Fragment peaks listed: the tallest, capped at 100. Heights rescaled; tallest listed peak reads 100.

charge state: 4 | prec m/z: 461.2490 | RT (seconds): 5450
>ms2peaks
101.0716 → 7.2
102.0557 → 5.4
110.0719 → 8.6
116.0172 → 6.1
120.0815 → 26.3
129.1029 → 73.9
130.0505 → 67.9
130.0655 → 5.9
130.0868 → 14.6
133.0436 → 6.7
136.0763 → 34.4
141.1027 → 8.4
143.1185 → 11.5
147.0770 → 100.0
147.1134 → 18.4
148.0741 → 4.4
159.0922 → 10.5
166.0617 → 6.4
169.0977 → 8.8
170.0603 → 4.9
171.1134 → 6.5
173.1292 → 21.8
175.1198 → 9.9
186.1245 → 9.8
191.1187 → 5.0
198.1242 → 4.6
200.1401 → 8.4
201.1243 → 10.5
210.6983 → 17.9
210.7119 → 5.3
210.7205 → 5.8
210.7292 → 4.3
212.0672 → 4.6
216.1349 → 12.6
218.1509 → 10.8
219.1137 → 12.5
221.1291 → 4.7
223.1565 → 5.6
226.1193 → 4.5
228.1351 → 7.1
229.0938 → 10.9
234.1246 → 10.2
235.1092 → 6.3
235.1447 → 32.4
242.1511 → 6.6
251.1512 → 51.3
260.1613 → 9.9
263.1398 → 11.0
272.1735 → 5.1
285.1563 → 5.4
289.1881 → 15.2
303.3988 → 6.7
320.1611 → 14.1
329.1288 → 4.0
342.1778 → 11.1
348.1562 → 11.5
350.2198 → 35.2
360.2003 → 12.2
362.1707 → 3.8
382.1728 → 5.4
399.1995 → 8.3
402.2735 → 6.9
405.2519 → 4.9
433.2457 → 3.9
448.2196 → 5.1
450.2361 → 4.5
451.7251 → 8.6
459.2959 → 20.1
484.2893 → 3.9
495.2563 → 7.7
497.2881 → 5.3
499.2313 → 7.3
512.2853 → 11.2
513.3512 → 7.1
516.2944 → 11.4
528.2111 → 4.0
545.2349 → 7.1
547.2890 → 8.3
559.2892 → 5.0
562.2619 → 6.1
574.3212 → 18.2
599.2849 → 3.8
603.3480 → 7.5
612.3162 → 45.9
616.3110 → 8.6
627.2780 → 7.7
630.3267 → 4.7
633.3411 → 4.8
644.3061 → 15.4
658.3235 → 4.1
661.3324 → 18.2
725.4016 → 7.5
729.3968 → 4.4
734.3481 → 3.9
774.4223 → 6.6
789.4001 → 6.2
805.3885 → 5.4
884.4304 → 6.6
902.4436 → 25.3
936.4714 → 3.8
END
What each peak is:
147.1134	y1
218.1509	y2
289.1881	y3
402.2735	y4
459.2959	y5
574.3212	y6
734.3481	y7
805.3885	y8
902.4436	y9
451.7251	y9^2
559.2892	y11^2
251.1512	b2
350.2198	b3
497.2881	b4
612.3162	b5
725.4016	b6
129.1029	y1-18
130.0868	y1-17
200.1401	y2-18
201.1243	y2-17
884.4304	y9-18
223.1565	a2
242.1511	internal-GLA
329.1288	internal-PAC[Carbamidomethyl]
362.1707	internal-VFD
499.2313	internal-HVFD
110.0719	imm(H)
120.0815	imm(F)
133.0436	imm(C(cam))
Possible sequences:
1) LHVFDISKPAC[Carbamidomethyl]DGLAAK: 0.99
Measured neutral mass: 1840.967 Da
Residues whose order the peaks leave open: L1-H2, S7-K8

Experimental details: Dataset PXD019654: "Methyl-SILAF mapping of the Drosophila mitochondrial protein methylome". This one is from Drosophila melanogaster. Proteolysis was carried out with trypsin. Fragmentation method: HCD.